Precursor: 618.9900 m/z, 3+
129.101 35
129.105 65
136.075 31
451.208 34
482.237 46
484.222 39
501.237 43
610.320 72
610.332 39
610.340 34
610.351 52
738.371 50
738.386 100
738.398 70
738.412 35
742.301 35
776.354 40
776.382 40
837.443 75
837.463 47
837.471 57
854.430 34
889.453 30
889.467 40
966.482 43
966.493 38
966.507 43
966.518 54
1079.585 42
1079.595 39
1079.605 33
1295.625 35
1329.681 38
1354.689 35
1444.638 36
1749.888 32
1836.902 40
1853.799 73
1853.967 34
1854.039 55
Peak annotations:
136.075,Y immonium
482.237,y4
484.222,b4-NH3
501.237,b4
610.332,y5
738.386,y6
776.382,b6
837.463,y7
889.453,b7
966.507,y8
1079.585,y9
1354.689,y11
1749.888,b14
Best match: (-17.03)-QFKNFQIEVQKGRYS
Assignment confidence: 99%
Chemical formula: C85H127N23O24; Calculated monoisotopic mass: 1853.9424 Da; Error: +3.1 ppm; Matched intensity: 31%; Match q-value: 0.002; Taxon: Homo sapiens; Neutral mass: 1853.948 Da

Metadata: The sample was taken from Homo sapiens. The samples were not digested with a protease. Which instrument? TripleTOF 5600.